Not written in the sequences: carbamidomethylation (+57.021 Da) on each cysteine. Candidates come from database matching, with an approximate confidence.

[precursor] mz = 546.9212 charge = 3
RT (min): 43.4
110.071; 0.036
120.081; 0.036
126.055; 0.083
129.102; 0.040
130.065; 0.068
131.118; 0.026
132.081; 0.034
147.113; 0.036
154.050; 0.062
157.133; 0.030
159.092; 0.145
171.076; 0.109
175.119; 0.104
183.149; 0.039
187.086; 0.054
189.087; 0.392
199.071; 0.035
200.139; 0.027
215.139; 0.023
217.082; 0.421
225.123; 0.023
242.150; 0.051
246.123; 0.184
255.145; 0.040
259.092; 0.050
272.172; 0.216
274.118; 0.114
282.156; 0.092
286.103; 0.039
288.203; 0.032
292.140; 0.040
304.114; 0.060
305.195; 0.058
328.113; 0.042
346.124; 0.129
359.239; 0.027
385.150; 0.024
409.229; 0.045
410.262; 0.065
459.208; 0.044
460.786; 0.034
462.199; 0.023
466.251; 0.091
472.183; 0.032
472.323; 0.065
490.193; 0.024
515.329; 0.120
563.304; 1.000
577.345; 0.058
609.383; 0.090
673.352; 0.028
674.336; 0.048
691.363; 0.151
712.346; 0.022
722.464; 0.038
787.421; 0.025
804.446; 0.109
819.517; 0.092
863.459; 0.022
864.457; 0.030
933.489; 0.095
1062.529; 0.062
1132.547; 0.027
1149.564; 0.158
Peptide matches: {"SESWSEELQPGHPR": "very strong"}
Modified residues: none
Chemical formula: C70H103N21O25
Mass error: -1.0 ppm
Measured neutral mass: 1637.742 Da
Labelled peaks: 175.119 y1, 272.172 y2, 409.229 y3, 466.251 y4, 563.304 y5, 282.156 y5^2+, 691.363 y6, 804.446 y7, 933.489 y8, 1062.529 y9, 1149.564 y10, 217.082 b2, 304.114 b3, 490.193 b4, 255.145 y2-17, 674.336 y6-17, 787.421 y7-17, 1132.547 y10-17, 199.071 b2-18, 286.103 b3-18, 472.183 b4-18, 189.087 a2, 462.199 a4, 242.150 internal LQ, 246.123 internal SW-28, 259.092 internal EE, 274.118 internal SW, 292.140 internal PGH, 328.113 internal SEE-18, 346.124 internal SEE, 459.208 internal SEEL, 110.071 immonium H, 159.092 immonium W

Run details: This one is from Homo sapiens. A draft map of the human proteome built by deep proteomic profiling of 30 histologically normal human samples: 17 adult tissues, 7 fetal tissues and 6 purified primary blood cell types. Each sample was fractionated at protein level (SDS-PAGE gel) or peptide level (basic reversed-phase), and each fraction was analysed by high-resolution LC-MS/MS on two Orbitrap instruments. Sample conditions: clinical group: histologically normal; time: adult; material: pancreas; extract: basic reversed-phase peptide fractionation; method: basic reversed-phase fractionation, LTQ Orbitrap Elite; fraction: 20. The protein sample was treated with trypsin for digestion. Fragmentation = HCD.